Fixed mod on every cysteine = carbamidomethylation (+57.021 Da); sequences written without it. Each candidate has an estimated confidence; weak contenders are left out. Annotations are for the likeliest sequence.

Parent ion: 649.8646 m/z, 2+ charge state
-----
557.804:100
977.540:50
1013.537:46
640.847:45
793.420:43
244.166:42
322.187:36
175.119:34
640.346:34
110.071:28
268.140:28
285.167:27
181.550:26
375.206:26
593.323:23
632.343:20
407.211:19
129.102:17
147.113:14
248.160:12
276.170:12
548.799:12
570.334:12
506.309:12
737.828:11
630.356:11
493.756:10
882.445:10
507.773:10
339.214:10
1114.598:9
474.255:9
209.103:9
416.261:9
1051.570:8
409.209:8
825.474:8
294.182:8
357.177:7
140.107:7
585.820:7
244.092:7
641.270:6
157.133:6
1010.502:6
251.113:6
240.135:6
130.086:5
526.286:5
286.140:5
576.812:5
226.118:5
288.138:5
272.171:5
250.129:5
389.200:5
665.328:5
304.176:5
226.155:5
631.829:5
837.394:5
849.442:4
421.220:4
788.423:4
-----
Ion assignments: 147.113 = y1; 248.160 = y2; 474.255 = y4; 630.356 = y5; 793.420 = y6; 977.540 = y7; 1114.598 = y8; 557.804 = y8++; 593.323 = y9++; 322.187 = b3; 506.309 = b4; 825.474 = b6; 1051.570 = b8; 526.286 = b8++; 576.812 = b9++; 129.102 = y1-H2O; 130.086 = y1-NH3; 548.799 = y8-H2O++; 304.176 = b3-H2O; 157.133 = a2; 209.103 = int AH; 110.071 = immonium H
Sequence: LAHK(+56.03)YRPETK
Estimated probability: 90%
Precursor error: +0.3 ppm | Bond coverage: 8 of 9 | Source protein: Large ribosomal subunit protein eL8 (RPL7A, P62424) | Location: 98-107 | Neutral mass: 1297.715 Da | Stretches of unproven order: P7-E8

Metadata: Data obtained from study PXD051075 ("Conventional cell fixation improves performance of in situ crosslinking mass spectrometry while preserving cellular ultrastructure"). Organisms in this study: Escherichia coli and Homo sapiens. Recorded for this sample: strain: A549; material: cells; treatment: 4% formaldehyde fixation; dose: 1 mM labeling reagent; time: 30 min labeling; medium: Ham's F-12K with 10% FBS. The proteins had been digested by trypsin. Note that the data were acquired on Orbitrap Eclipse with HCD fragmentation.